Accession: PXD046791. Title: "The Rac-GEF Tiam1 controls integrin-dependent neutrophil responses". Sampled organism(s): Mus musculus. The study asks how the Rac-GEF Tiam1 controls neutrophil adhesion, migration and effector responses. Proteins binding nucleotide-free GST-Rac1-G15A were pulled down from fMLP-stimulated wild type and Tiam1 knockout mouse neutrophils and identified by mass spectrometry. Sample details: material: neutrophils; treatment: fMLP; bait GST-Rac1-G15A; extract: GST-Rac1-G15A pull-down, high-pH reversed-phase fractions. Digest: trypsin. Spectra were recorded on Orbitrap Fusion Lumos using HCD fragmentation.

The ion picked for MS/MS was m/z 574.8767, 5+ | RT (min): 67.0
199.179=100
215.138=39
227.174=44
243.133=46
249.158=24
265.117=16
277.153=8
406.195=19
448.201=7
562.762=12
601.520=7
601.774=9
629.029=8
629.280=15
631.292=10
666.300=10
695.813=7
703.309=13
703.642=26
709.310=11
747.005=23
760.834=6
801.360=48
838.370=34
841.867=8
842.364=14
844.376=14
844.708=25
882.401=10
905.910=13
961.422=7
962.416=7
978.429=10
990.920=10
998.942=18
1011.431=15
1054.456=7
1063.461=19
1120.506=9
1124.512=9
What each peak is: 199.18 [a(2)], 215.14 [internal LE-CO], 227.17 [b(2)], 243.13 [internal LE], 249.16 [internal YL-CO], 277.15 [internal YL], 406.20 [internal LEY], 448.20 [y(4)], 562.76 [y(9)++], 631.29 [y(10)++], 666.30 [y(15)+++], 695.81 [y(11)++], 709.31 [y(16)+++], 747.01 [y(17)+++], 801.36 [y(18)+++], 841.87 [y(13)++], 842.36 [y(13)++ 13C], 844.38 [y(19)+++], 844.71 [y(19)+++ 13C], 905.91 [y(14)++], 998.94 [y(15)++], 1011.43 [y(8)], 1054.46 [y(16)-H2O++], 1063.46 [y(16)++], 1124.51 [y(9)]
Candidates, best first:
  LLLEYLEE(cam)KYEEHLYERDEGDK, 0.45
  LLLEYLEEK(cam)YEEHLYERDEGDK, 0.35
  LLLEYLE(cam)EKYEEHLYERDEGDK, 0.05
The doubt is over which residue is modified.
Protein's organism: Schistosoma japonicum | Precursor neutral mass: 2869.347 Da